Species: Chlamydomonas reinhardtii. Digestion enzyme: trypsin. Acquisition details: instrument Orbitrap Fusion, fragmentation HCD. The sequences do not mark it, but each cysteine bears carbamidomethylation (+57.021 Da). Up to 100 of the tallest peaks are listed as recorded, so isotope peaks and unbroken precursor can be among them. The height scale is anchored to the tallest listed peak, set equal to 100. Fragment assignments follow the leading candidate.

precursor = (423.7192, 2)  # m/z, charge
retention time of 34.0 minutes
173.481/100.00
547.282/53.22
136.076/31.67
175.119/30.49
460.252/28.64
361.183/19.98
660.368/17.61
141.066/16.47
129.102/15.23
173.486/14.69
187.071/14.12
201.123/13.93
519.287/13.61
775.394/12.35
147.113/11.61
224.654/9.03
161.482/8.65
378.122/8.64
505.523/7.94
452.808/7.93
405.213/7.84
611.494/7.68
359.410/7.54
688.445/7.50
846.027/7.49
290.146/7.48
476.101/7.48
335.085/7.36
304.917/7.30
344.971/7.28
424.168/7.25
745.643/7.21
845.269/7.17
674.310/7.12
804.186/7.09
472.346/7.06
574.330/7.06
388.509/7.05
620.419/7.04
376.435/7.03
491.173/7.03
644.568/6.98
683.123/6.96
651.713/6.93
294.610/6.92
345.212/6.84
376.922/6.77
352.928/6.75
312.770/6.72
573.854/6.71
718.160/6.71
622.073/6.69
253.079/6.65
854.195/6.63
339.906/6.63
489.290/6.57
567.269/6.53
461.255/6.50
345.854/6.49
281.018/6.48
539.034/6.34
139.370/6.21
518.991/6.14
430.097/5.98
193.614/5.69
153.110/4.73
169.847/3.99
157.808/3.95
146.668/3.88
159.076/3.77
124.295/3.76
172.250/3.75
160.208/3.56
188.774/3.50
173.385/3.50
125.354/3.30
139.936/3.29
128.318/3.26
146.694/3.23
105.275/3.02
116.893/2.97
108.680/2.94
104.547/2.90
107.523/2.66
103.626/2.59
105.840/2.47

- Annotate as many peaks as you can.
  m/z 159.076: a2
m/z 175.119: y1
m/z 187.071: b2
m/z 290.146: y2
m/z 361.183: y3
m/z 460.252: y4
m/z 461.255: y4 13C
m/z 547.282: y5
m/z 660.368: y6
m/z 775.394: y7

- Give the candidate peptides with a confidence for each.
  ADLSVADR
P(correct): 99%

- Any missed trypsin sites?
  It has none.

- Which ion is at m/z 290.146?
  The ion at m/z 290.146 is y2, corresponding to the last 2 residues (DR), charge 1+.